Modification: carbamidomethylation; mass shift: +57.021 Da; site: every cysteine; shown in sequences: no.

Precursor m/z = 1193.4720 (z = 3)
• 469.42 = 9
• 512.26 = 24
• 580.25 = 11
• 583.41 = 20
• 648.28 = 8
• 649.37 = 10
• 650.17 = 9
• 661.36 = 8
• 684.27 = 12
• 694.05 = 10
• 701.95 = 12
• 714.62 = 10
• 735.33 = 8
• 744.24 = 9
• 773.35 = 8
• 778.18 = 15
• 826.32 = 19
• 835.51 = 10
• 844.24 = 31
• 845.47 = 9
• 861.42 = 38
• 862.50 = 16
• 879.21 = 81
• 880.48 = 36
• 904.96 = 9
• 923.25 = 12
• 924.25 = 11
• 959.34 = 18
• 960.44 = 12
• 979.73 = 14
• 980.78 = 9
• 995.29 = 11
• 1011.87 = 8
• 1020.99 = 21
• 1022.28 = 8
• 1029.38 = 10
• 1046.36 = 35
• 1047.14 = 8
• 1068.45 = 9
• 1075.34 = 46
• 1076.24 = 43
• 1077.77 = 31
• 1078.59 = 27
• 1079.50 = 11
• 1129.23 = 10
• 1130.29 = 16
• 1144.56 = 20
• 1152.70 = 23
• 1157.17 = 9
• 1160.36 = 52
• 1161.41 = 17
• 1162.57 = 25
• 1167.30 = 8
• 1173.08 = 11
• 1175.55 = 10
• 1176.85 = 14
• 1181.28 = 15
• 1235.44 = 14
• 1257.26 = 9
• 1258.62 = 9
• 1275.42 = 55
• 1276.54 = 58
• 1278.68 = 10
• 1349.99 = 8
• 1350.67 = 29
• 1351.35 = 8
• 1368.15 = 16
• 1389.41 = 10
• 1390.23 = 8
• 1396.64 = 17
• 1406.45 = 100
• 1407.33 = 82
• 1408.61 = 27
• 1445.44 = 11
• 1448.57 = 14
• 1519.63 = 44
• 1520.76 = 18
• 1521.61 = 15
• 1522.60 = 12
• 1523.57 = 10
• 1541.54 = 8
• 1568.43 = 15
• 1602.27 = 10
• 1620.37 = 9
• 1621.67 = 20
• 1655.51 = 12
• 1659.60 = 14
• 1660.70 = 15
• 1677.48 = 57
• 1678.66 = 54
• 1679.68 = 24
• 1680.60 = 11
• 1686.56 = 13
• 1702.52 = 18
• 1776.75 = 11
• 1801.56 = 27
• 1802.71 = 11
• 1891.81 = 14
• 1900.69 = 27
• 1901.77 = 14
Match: SKCSADETPVCCCMDVGTIMDNSDCTASYSR selected as M+1
P(correct): 0.90
Monoisotopic mass: 3576.3700 Da
Bonds covered: 20 of 30
Organism: Escherichia coli
Order not fixed by the main ion series: S1-D6, E7-T8, P9-V10, S28-S30
Fragment matches:
mz,ion
512.26,y4
583.41,y5
649.37,b6
684.27,y6
778.18,b7 or b13++
826.32,y7-H2O
844.24,y7
879.21,b8
959.34,y8
960.44,y8 iso1
979.73,b17++
1011.87,y18++
1020.99,b18-H2O++
1046.36,y9
1075.34,b10
1160.36,y10
1161.41,y10 iso1
1235.44,b11
1275.42,y11
1349.99,y23++
1389.41,y12-NH3
1390.23,y12-NH3 iso1
1406.45,y12
1407.33,y12 iso1
1519.63,y13
1520.76,y13 iso1
1677.48,y15
1678.66,y15 iso1
1686.56,b14
1702.52,b30++
1776.75,y16
1801.56,b15
1802.71,b15 iso1
1891.81,y17
1900.69,b16
1901.77,b16 iso1

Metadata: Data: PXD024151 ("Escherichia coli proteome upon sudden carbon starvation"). Sample from Escherichia coli. Proteolysis: trypsin. The measurements used LTQ Orbitrap Elite as the mass spectrometer and CID for fragmentation. Expect fragment mass errors of up to 0.5 m/z.